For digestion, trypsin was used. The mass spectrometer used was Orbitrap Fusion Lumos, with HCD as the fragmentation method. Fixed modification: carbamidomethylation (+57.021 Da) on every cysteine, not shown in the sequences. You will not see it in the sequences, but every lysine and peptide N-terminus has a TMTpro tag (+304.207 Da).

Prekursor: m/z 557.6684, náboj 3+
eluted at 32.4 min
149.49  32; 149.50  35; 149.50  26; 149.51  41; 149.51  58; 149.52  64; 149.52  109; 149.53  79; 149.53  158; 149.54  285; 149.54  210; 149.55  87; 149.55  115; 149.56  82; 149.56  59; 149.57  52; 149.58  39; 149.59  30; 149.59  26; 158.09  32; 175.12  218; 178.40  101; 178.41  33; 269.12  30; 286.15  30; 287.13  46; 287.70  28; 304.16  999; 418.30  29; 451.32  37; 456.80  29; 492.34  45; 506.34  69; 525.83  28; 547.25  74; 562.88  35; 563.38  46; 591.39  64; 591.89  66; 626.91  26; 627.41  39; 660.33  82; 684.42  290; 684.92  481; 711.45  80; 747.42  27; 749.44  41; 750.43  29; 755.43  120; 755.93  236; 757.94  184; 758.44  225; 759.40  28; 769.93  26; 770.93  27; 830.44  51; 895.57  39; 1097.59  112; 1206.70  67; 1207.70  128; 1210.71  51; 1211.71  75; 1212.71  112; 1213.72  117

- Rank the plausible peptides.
  LRPGLAVLGADER
Match confidence: confident
Alternatives: -

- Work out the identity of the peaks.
  y2+ 304.16, b11++ isotope 684.92, b11++ 684.42, y1+ 175.12, y11+ 1097.59, y6+ 660.33, b4-NH3+ 711.45, y5+ 547.25, b7++ 506.34, b9++ isotope 591.89, b9++ 591.39, y8+ 830.44, y2-NH3+ 287.13, b8++ isotope 563.38, b6-NH3+ 895.57, b10++ isotope 627.41, b8++ 562.88, y1-NH3+ 158.09, y2-H2O+ 286.15, b1+ 418.30, b6++ 456.80, y7+ 759.40, b2++ 287.70, b10++ 626.91

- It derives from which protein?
  Hydroxyacylglutathione hydrolase-like protein (HAGHL, Q6PII5), residues 69 to 81.

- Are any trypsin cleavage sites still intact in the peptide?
  None were missed.